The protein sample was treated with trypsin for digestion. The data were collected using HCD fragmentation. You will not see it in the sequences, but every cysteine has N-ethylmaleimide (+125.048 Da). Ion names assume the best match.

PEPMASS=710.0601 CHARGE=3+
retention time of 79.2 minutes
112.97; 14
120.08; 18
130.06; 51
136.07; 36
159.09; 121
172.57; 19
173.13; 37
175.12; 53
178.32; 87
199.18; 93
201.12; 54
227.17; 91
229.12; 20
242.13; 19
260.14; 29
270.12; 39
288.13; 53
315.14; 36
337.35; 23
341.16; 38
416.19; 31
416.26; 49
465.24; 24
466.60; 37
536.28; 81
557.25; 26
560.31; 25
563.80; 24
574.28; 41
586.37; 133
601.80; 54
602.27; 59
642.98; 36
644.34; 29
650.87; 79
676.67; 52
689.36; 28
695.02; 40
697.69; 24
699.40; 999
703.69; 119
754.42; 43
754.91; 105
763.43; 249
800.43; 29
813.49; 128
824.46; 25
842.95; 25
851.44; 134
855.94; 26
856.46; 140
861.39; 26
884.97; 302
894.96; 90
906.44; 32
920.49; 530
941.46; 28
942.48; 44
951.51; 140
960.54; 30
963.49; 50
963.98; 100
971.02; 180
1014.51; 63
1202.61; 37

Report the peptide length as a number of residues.
It has 19 residues.

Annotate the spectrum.
ion	m/z
y1	175.12
a2	199.18
b2	227.17
y4	416.26
y6	586.37
b10²⁺	601.80
b14²⁺	800.43
y8	813.49
y15²⁺	851.44
y16²⁺	894.96
y17-H2O²⁺	942.48
y17²⁺	951.51
b10	1202.61

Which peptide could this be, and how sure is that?
- LLLSPEHHQM(ox)INLGIAGIR, probability 98%

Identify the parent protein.
RHTO0S05e10352g1_1 (RHTO0S_05e10352g, A0A061B072, Rhodotorula toruloides), residues 216 to 234; it is shared, with other genes numbering 1.

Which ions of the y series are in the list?
y1, y4, y6, y8, y15, y16 and y17.

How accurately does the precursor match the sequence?
Calculated m/z: 710.0614; error: -1.8 ppm.